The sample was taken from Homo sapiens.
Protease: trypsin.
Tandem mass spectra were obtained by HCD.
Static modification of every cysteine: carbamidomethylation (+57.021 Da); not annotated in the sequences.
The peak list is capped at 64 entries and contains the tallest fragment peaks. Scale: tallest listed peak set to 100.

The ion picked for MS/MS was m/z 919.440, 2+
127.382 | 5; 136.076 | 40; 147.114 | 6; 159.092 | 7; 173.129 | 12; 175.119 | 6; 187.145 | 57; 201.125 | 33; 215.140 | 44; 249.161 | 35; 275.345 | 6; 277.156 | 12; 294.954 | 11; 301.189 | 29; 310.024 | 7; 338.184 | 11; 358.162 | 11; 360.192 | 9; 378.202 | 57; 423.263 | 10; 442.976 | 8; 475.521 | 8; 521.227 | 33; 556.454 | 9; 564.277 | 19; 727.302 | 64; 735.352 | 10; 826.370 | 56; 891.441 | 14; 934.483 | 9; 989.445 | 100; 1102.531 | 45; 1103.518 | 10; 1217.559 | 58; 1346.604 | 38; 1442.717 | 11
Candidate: QAKYEDLYAFSYNPK isolated at M+1, 0.35 / ETPREGTAFNISSWDK, 0.20 / QAKYEDLYAFSYN[Deamidated]PK, 0.05 / Q[Deamidated]AKYEDLYAFSYNPK, 0.05
Peak assignments (top candidate): immonium Y = 136.076, y1+ = 147.114, y11+ = 1346.604